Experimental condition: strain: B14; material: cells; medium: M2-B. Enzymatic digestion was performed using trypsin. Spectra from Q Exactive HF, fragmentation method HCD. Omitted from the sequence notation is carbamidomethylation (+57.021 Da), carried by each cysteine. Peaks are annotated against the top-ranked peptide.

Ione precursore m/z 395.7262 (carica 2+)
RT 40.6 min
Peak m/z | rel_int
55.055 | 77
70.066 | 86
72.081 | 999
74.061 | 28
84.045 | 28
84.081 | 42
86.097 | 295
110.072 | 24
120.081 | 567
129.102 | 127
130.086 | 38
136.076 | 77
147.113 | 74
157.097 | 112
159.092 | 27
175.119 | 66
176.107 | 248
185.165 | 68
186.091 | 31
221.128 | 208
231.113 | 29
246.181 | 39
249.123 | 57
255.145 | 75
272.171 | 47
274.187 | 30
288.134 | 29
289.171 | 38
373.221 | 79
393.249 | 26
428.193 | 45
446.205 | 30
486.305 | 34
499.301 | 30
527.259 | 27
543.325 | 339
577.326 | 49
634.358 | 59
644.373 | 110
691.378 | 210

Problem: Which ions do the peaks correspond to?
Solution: y1 = 147.113, y2 = 246.181, y3 = 393.249, y5++ = 289.171, y6 = 634.358, y7 = 691.378, b2 = 157.097, y1-NH3 = 130.086, b6-H2O = 527.259, a2 = 129.102, immonium P = 70.066, immonium V = 72.081, immonium K-NH3 = 84.081, immonium F = 120.081

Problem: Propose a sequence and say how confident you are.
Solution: VGGPSFVK, very strong, 99%

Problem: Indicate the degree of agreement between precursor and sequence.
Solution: The theoretical m/z is 395.7265, which gives an error of -0.8 ppm.